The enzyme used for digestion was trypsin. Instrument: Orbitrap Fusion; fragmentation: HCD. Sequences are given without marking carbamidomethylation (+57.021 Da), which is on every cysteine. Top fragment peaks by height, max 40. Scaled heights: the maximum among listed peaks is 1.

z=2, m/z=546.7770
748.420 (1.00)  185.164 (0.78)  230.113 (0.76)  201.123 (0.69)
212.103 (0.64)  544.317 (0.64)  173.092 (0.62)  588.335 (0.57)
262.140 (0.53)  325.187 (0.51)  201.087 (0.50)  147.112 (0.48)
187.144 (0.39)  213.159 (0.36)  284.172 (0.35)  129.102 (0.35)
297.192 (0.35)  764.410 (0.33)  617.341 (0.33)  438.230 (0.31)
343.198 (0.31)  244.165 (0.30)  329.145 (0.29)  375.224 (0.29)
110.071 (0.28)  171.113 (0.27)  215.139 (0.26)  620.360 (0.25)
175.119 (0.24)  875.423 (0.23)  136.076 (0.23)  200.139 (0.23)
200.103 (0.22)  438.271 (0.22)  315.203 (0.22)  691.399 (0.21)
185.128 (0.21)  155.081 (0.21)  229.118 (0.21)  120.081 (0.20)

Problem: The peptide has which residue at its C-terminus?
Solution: Lysine (K).

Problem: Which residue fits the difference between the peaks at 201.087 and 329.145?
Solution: gap=128.058; residue=glutamine (Q); residue mass=128.059

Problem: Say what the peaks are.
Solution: 147.112 = y1, 284.172 = y2, 617.341 = y5, 764.410 = y6, 201.087 = b2, 329.145 = b3, 129.102 = y1-H2O, 173.092 = a2, 110.071 = immonium H, 120.081 = immonium F, 136.076 = immonium Y

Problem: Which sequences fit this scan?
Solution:
* AEQFYAVHK (confident)

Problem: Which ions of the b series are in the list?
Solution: b2 and b3.

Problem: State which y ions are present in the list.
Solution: y1, y2, y5 and y6.